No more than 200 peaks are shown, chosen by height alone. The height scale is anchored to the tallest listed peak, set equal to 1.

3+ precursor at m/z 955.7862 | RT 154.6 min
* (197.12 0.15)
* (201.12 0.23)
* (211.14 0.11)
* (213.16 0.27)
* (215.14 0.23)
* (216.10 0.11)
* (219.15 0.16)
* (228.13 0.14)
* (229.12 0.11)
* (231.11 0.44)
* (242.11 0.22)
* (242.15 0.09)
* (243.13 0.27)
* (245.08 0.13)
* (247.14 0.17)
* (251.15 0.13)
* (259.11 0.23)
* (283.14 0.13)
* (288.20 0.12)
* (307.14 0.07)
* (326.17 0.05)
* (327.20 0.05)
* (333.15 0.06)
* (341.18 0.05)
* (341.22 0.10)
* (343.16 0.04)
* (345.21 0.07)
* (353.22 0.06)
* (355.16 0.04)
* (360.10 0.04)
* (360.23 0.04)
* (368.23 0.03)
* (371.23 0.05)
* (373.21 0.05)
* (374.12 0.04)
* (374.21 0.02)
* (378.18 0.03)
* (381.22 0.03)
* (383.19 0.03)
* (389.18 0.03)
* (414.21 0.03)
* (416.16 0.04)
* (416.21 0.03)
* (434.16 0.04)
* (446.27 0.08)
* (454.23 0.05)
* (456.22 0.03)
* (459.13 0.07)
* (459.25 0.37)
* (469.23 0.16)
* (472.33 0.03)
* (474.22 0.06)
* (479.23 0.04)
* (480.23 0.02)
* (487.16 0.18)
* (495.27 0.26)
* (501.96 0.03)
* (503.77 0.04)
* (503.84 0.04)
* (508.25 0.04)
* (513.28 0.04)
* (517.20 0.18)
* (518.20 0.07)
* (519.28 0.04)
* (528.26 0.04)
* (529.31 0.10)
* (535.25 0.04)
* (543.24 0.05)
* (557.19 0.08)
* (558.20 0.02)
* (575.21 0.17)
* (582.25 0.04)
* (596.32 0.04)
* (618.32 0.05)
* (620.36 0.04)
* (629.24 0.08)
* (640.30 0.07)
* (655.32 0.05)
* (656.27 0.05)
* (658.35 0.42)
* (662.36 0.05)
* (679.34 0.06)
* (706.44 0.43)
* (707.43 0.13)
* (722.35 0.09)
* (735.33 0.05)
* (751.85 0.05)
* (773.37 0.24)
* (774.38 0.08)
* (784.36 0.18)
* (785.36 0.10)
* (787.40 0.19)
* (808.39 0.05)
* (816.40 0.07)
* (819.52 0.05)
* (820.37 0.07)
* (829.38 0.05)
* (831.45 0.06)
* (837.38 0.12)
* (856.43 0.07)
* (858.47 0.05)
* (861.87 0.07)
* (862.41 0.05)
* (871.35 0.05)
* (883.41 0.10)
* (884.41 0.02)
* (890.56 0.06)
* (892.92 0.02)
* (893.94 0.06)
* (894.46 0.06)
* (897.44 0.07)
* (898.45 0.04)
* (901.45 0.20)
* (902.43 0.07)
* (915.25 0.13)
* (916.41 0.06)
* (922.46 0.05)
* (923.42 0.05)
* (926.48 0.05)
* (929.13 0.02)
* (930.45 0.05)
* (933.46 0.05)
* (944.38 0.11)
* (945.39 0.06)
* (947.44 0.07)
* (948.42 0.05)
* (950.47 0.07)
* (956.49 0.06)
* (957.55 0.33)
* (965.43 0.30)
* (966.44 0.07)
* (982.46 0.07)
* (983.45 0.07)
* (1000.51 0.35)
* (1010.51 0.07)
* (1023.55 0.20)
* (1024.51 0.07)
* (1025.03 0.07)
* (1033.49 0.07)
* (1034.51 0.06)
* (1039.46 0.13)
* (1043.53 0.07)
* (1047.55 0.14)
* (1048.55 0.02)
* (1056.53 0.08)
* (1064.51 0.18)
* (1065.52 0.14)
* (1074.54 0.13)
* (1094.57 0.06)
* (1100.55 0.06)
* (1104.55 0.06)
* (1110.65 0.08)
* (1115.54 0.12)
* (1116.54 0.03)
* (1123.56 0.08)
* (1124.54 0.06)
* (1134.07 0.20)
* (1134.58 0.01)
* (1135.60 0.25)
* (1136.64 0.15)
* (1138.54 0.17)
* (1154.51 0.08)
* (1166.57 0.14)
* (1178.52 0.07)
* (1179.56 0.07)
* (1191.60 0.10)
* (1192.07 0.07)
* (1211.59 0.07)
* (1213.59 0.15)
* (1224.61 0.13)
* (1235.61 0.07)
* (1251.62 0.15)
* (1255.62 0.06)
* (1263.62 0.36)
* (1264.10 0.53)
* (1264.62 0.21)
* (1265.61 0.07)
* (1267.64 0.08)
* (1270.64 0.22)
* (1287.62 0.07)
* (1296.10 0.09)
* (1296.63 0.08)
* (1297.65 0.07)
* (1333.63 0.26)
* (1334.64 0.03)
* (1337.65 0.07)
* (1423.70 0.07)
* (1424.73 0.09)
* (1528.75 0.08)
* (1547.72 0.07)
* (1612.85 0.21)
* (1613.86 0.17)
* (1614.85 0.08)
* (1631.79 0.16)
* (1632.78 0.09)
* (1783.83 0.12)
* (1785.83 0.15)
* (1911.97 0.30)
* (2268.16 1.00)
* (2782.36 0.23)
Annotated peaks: 446.27 [y4], 722.35 [y6], 837.38 [y7], 965.43 [y8], 1064.51 [y9], 333.15 [b3], 808.39 [b14++], 901.45 [b16++], 529.31 [y5-CH4SO], 658.35 [y6-CH4SO], 773.37 [y7-CH4SO], 947.44 [y8-H2O], 948.42 [y8-NH3], 474.22 [y8-H2O++], 1000.51 [y9-CH4SO], 1115.54 [y10-CH4SO], 1333.63 [y12-CH4SO], 259.11 [b2-NH3], 517.20 [b5-H2O], 518.20 [b5-NH3], 575.21 [b6-NH3], 1154.51 [b10-NH3], 1783.83 [b16-H2O], 892.92 [b16-NH3++], 774.38 [y7-CH4SO iso1], 966.44 [y8 iso1], 1116.54 [y10-CH4SO iso1], 1334.64 [y12-CH4SO iso1]
Peptide candidates:
1. QFGSDGYFIRPTVFADVQDEM(ox)SIAR	about even, 60%
2. other	about even, 40%
Observed mass: 2864.337 Da

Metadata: The sample was obtained from Schistosoma mansoni. The protease used was trypsin.